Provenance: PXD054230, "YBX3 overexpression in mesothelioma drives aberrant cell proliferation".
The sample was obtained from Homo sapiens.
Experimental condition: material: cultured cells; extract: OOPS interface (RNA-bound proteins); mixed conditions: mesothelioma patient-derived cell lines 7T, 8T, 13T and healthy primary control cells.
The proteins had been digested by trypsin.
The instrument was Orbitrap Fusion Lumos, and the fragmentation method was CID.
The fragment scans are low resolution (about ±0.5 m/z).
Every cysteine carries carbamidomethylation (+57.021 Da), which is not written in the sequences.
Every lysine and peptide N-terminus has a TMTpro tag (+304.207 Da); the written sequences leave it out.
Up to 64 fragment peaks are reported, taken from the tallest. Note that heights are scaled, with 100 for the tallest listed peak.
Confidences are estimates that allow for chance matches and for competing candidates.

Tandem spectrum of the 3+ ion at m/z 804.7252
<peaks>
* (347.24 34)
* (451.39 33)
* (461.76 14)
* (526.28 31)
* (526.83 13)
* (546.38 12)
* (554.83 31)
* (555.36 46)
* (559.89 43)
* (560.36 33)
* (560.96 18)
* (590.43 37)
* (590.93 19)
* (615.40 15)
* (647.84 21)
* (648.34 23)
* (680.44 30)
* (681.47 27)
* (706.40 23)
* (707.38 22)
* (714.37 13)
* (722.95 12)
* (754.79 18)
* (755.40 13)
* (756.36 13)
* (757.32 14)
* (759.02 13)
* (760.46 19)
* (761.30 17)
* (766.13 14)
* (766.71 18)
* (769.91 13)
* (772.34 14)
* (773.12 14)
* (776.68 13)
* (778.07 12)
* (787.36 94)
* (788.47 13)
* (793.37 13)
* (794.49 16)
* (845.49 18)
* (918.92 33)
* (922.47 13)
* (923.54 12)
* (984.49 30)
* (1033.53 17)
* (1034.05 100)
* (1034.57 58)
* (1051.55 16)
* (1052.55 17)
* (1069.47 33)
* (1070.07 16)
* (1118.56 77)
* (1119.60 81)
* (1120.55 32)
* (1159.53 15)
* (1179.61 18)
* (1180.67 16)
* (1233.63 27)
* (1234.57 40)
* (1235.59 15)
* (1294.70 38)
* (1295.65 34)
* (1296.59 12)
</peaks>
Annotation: 347.24 -> y3, 706.40 -> y6, 1118.56 -> y10, 559.89 -> y10^2+, 1233.63 -> y11, 680.44 -> b3, 794.49 -> b4, 922.47 -> b5, 1051.55 -> b6, 1179.61 -> b8, 1294.70 -> b9, 647.84 -> b9^2+, 918.92 -> b14^2+, 1069.47 -> b17^2+, 1119.60 -> b18^2+, 1034.57 -> b6-NH3, 1033.53 -> b6-H2O or b16^2+, 1180.67 -> b8 13C, 1295.65 -> b9 13C
Possible peptides: {"DFLNQEGADPDSIEMVATR": "near certain, 99%"}
PTMs: only the fixed ones
Chemical formula: C96[13C]7H163N25[15N]2O37S
Calculated monoisotopic mass: 2411.1599 Da
Intensity explained: 38%
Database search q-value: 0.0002
Order taken from the database: D1-L3, G7-A8, P10-I13, M15-V16